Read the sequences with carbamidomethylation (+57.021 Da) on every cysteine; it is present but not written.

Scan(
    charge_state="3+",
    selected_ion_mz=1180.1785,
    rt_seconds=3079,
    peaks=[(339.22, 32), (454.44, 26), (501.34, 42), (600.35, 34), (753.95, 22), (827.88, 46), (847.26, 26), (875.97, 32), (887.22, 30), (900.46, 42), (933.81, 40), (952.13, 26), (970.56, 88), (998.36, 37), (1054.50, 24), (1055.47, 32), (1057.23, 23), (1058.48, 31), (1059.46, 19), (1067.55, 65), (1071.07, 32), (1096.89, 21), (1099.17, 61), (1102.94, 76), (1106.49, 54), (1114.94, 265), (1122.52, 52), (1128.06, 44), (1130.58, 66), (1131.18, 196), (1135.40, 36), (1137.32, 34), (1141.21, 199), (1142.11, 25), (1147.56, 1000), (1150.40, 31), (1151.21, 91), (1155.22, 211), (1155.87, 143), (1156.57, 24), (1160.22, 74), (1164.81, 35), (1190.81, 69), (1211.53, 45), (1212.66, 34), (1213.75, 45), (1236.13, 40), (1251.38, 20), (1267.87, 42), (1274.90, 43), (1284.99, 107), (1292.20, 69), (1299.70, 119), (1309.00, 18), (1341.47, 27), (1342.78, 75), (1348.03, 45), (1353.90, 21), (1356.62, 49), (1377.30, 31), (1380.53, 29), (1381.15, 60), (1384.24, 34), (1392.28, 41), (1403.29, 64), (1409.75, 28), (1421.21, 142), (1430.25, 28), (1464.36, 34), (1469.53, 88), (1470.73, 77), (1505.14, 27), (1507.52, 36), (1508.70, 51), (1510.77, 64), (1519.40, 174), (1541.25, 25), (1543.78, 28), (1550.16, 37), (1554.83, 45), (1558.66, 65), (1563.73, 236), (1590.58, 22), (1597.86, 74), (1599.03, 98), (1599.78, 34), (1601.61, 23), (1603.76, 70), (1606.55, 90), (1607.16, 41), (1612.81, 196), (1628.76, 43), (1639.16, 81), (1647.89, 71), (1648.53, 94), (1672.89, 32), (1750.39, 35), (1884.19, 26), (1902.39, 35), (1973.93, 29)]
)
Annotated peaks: y4 at 501.34, y5 +V at 600.35, y8 +LQE at 970.56, y11 +SLE at 1299.70, y13 +ED at 1543.78, y14 +E at 1672.89, y16²⁺ +DD at 952.13, y25²⁺ at 1507.52, y27²⁺ +PT at 1606.55, b10 at 1058.48, b13 +DS[Phospho]E at 1469.53, b17²⁺ at 998.36, b22²⁺ at 1284.99, b26²⁺ at 1519.40, b27²⁺ +W at 1612.81, b28²⁺ +A at 1648.53, y29-H2O³⁺ at 1141.21, b11-NH3 at 1156.57, b20-H3PO4²⁺ at 1114.94, b20-H2O²⁺ at 1155.22, b22-H3PO4²⁺ at 1236.13, b24-H3PO4²⁺ at 1356.62, b25-H3PO4²⁺ at 1421.21, b27-H3PO4²⁺ at 1563.73, b28-H3PO4²⁺ at 1599.03, b28-H2O²⁺ at 1639.16, b29-H3PO4²⁺ at 1647.89, b20-NH3²⁺ or b11-H2O at 1155.87, precursor-H3PO4³⁺ at 1147.56, b10 13C at 1059.46
Assignment: VVKPTPIADHDS[Phospho]ES[Phospho]DDEEDSLELQEVWAPK
Match probability: 0.80
Runners-up: VVKPT[Phospho]PIADHDSES[Phospho]DDEEDSLELQEVWAPK, probability 0.10; VVKPT[Phospho]PIADHDS[Phospho]ESDDEEDSLELQEVWAPK, probability 0.10
Protein match: F-box only protein 38 (Fbxo38, Q8BMI0)
Location: 588-617
Organism: Mus musculus

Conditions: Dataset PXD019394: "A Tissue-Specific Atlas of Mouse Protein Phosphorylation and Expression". Source species: Mus musculus. Experimental condition: run type: fraction series; material: testis; extract: phosphopeptides, SCX-IMAC enrichment; fraction: 12. The proteins were cleaved with trypsin. Note that the data were acquired on LTQ Orbitrap with CID fragmentation. Low-resolution MS/MS; allow 0.5 m/z on fragment masses.